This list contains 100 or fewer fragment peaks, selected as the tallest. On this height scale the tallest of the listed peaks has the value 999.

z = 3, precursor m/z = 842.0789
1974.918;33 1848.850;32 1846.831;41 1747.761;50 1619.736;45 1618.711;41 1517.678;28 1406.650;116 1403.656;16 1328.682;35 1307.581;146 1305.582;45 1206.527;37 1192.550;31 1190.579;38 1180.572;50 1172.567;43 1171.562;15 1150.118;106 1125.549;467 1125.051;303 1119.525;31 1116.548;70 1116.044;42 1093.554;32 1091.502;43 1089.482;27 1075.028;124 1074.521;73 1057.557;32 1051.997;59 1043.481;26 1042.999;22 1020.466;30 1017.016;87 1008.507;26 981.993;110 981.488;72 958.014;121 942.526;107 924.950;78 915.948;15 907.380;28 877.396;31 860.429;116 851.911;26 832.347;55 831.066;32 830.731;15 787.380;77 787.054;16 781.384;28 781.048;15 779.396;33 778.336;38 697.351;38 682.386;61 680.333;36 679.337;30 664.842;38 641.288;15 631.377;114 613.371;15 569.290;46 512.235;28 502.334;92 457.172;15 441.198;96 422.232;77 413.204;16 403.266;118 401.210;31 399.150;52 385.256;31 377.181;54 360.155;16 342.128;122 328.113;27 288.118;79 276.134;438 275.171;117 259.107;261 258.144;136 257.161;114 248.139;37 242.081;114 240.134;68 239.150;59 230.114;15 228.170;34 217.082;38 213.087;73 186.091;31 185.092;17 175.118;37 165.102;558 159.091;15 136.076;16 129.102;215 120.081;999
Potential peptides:
1. FQTDALEYLDRDDVPDEVKQK 99%
PTMs: none; Calculated monoisotopic mass: 2523.2129 Da; Backbone bonds with an ion: 15 of 20; Precursor neutral mass: 2523.215 Da
Peak assignments:
- Imm-F, 120.08
- y(1)-H2O, 129.10
- Imm-Y, 136.08
- internal PD-CO, 185.09
- internal PD, 213.09
- internal TD, 217.08
- internal VK, 228.17
- internal QT, 230.11
- a(2), 248.14
- y(2)-H2O, 257.16
- y(2)-NH3, 258.14
- b(2)-NH3, 259.11
- y(2), 275.17
- b(2), 276.13
- internal TDA, 288.12
- internal PDE, 342.13
- b(3)-NH3, 360.16
- b(3), 377.18
- y(3)-H2O, 385.26
- y(3), 403.27
- y(7)++, 422.23
- internal VPDE, 441.20
- y(4), 502.33
- internal PDEVK, 569.29
- y(5)-H2O, 613.37
- y(5), 631.38
- y(11)++, 664.84
- internal PDEVKQ, 697.35
- y(14)-NH3++, 851.91
- y(14)++, 860.43
- y(15)-H2O++, 915.95
- y(15)++, 924.95
- y(8), 942.53
- y(16)++, 981.49
- y(16)++ isotope, 981.99
- y(17)-NH3++, 1008.51
- y(17)++, 1017.02
- y(9), 1057.56
- y(18)++, 1074.52
- y(18)++ isotope, 1075.03
- y(19)-H2O++, 1116.04
- y(19)-H2O++ isotope, 1116.55
- y(19)++, 1125.05
- y(19)++ isotope, 1125.55
- y(10), 1172.57
- y(11), 1328.68

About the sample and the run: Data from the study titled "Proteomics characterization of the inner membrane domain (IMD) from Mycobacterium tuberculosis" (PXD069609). Origin (species): Mycobacterium tuberculosis TBR27. Recorded for this sample: material: inner membrane domain fraction; medium: Middlebrook 7H9 with OADC. Digestion: trypsin. Spectra were acquired on Q Exactive.